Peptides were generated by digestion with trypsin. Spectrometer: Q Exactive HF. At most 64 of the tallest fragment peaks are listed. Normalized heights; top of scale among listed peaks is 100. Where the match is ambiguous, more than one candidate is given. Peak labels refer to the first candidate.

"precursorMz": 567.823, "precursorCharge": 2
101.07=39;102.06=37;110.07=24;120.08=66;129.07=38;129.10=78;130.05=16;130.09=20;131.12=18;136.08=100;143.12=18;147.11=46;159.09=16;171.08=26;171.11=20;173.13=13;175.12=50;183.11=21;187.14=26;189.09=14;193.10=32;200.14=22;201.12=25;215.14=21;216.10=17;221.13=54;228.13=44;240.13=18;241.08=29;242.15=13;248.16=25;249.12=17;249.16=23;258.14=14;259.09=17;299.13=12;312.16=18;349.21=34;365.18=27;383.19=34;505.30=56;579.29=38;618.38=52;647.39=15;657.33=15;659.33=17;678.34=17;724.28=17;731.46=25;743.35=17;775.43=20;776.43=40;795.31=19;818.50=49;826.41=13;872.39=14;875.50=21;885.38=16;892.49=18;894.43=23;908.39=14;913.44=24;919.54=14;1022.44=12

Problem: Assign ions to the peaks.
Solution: 147.11 -> y1 +K | 248.16 -> y2 +T | 349.21 -> y3 +T | 505.30 -> y5 +GV | 618.38 -> y6 +I | 731.46 -> y7 +L | 818.50 -> y8 +S | 919.54 -> y9 +T | 129.07 -> b2 +GA | 216.10 -> b3 +S | 129.10 -> y1-H2O | 130.09 -> y1-NH3 | 299.13 -> b4-H2O | 101.07 -> a2 | 240.13 -> int. GVT-H2O | 258.14 -> int. GVT

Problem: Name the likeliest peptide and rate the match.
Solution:
  GASTSLIGVTTK: 99%

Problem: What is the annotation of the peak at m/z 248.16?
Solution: What appears at m/z 248.16 is y2, namely the last 2 residues (TK), charge 1+.

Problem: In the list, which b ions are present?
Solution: b2 and b3.